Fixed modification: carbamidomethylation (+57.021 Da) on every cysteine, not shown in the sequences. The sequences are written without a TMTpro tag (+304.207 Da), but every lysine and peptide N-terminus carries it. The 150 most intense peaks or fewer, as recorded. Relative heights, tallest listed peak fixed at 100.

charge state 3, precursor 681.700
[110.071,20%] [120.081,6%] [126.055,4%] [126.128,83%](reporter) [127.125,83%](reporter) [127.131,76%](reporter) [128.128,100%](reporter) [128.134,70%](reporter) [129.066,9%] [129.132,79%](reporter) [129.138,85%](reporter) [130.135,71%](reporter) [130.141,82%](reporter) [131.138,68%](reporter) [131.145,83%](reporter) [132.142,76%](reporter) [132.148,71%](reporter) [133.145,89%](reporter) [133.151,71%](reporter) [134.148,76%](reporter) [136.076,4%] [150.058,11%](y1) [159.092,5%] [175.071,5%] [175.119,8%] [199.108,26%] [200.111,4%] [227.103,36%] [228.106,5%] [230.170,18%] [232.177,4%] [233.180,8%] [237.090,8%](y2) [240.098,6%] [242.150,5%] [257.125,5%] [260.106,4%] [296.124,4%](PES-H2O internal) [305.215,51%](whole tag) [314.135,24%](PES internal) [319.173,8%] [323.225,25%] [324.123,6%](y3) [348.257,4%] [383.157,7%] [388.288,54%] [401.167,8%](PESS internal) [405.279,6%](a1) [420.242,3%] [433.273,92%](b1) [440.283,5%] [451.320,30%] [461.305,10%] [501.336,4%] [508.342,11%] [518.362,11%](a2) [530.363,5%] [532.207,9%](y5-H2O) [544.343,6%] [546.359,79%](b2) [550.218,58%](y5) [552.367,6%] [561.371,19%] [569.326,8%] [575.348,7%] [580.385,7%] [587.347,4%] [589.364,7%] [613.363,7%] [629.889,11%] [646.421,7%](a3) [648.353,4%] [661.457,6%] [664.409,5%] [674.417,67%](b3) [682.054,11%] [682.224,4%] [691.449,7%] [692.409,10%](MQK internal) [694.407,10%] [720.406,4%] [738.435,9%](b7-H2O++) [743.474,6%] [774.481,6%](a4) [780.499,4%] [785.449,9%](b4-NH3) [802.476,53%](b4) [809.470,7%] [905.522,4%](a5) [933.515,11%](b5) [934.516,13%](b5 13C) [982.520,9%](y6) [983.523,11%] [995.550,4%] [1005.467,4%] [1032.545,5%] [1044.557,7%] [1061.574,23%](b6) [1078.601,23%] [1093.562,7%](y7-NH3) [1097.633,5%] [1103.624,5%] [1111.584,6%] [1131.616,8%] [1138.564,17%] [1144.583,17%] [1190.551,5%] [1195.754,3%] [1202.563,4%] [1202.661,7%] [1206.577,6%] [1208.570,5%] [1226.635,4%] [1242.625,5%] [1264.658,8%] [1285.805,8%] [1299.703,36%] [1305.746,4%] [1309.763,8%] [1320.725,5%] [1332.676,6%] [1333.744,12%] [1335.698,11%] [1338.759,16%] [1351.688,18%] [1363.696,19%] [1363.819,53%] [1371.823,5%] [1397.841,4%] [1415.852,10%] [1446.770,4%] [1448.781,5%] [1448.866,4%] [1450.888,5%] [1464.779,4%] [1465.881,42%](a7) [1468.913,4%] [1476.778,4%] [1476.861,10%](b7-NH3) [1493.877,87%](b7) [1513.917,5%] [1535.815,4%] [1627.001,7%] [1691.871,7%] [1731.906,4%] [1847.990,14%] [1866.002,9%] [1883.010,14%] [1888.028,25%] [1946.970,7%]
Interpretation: QIQQMQKPESSM (confidence 99%)
Mods: only the fixed ones
Molecular formula: C74[13C]14H149N19[15N]4O27S2
Theoretical neutral mass: 2042.0786 Da
Bond coverage: 10 of 11
Protein's organism: Rattus norvegicus
Residues whose order the peaks leave open: P8-E9

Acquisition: Sample origin: Rattus norvegicus. Conditions of this sample: material: hippocampus; time: young adult (8 weeks old at start); tmt mix: ethanol gavage and water gavage rats; fraction: 4. The sample was digested using trypsin. Run on Q Exactive HF.